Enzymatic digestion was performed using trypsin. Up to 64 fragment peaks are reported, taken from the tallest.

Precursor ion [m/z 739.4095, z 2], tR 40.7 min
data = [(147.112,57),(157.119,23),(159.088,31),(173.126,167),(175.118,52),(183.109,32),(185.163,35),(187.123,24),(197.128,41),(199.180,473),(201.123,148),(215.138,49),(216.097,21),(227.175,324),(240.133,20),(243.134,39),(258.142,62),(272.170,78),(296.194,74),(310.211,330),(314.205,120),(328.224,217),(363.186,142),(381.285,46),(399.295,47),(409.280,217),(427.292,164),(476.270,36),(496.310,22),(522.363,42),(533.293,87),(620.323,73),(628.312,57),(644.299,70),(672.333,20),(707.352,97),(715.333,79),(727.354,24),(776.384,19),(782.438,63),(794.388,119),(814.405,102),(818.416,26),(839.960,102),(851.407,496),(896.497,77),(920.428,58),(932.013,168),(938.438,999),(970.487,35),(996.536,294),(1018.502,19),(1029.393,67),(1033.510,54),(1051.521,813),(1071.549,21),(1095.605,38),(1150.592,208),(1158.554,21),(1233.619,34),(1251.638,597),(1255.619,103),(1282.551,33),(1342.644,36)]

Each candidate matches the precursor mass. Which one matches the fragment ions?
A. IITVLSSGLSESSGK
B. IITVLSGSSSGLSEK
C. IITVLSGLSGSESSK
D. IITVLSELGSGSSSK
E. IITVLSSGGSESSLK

Option: B; peptide: IITVLSGSSSGLSEK.

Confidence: 99%
Identified fragments: 147.112 y1; 173.126 internal-TV-CO; 197.128 internal-IT-H2O; 199.180 a2; 201.123 internal-TV; 215.138 internal-IT; 227.175 b2; 258.142 y2-H2O; 296.194 internal-ITV-H2O; 310.211 b3-H2O; 314.205 internal-ITV; 328.224 b3; 363.186 y3; 399.295 a4; 409.280 b4-H2O; 427.292 b4; 476.270 y4; 522.363 b5-H2O; 533.293 y5; 620.323 y6; 707.352 y7; 794.388 y8; 851.407 y9; 920.428 y10-H2O; 938.438 y10; 1033.510 y11-H2O; 1051.521 y11; 1150.592 y12; 1233.619 y13-H2O; 1251.638 y13